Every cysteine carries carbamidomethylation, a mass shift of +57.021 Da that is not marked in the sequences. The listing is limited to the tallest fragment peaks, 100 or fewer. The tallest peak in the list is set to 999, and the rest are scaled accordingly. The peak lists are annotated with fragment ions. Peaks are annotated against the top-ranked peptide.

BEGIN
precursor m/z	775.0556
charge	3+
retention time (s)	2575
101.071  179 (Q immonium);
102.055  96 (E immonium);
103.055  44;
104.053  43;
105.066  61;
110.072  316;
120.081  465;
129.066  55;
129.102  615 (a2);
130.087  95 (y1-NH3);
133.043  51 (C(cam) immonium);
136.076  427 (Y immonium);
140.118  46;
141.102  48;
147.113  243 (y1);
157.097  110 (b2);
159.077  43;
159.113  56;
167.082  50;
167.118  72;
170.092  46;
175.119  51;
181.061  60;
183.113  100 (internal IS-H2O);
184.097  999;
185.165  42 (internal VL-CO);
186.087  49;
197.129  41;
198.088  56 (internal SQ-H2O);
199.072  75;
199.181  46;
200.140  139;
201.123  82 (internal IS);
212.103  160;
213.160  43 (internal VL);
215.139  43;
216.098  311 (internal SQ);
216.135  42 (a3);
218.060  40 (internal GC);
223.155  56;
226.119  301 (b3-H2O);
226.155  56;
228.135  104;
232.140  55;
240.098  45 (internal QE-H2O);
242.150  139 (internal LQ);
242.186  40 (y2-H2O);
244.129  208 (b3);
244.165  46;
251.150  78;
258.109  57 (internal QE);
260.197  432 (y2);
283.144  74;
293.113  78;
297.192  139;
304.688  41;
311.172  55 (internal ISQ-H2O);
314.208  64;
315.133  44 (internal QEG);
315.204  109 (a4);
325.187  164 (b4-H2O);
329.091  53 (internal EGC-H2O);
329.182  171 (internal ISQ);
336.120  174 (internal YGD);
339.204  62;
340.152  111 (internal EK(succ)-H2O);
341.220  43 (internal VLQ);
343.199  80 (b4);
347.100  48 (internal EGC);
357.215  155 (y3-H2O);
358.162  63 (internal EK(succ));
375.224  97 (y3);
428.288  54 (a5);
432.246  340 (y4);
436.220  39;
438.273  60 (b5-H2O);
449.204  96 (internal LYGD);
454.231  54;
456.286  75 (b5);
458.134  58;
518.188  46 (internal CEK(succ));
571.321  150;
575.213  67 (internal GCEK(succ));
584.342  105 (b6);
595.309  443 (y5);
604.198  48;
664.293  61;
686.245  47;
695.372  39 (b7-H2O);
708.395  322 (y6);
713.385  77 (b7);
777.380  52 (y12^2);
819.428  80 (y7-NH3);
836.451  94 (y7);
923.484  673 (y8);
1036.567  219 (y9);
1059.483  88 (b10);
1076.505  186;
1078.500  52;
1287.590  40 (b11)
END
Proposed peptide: VGSVLQEGCEK(succ)ISQLYGDLK
Match confidence: 99%
Modified residues: succinylation on K11
Calculated monoisotopic mass: 2322.1413 Da
Precursor mass error: +1.6 ppm
Intensity explained: 64%
Backbone bonds with an ion: 17 of 19
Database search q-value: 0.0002
Organism: Mus musculus

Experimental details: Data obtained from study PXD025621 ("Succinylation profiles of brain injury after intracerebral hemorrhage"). Sample source (organism): Mus musculus. Sample conditions: strain: C57BL/6; material: brain tissue; treatment: sham (saline injection); time: 3 days after surgery; extract: succinyllysine-enriched peptides. Proteins were proteolysed with trypsin. Measured on Q Exactive HF (HCD).